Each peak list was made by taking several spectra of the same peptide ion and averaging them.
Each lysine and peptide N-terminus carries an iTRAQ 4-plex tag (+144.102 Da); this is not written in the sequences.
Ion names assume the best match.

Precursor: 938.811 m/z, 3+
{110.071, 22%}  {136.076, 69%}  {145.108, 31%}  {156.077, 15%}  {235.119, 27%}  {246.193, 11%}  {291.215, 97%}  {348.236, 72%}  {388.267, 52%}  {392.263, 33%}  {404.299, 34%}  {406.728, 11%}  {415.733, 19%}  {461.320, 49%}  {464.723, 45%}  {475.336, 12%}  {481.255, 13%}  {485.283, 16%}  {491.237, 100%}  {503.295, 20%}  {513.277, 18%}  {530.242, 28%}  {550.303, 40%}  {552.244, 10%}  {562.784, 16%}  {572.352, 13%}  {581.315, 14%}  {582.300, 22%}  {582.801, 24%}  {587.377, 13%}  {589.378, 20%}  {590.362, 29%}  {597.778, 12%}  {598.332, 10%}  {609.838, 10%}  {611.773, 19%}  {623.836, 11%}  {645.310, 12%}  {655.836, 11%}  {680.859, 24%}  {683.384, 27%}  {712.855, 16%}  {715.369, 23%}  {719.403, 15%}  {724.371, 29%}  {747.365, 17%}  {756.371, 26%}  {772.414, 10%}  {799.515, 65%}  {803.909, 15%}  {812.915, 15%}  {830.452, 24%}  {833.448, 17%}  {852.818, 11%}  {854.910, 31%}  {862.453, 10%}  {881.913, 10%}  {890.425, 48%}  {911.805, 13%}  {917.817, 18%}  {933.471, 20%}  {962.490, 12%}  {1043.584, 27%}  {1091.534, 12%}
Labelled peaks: 291.215 is y1 +K | 348.236 is y2 +G | 461.320 is y3 +I | 590.362 is y4 +E | 719.403 is y5 +E | 833.448 is y6 +N | 962.490 is y7 +E | 1091.534 is y8 +E | 582.300 is b7++ | 655.836 is b8++ +F | 712.855 is b9++ +N | 756.371 is b10++ +S | 812.915 is b11++ +I | 862.453 is b12++ +V | 572.352 is y4-H2O | 598.332 is b4-CH4SO | 747.365 is b10-H2O++ | 803.909 is b11-H2O++ | 145.108 is cleaved tag | 582.801 is b7++ isotope
Peptide candidates:
  M[Oxidation]IEQNKDFNSIVEENEEIGK 99%
PTMs: oxidation on M1 | Formula: C112[13C]9H196N29[15N]3O42S | Intensity explained: 32% | Bonds covered: 13 of 19

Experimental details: Sample organism: Plasmodium falciparum. Fragmented by HCD.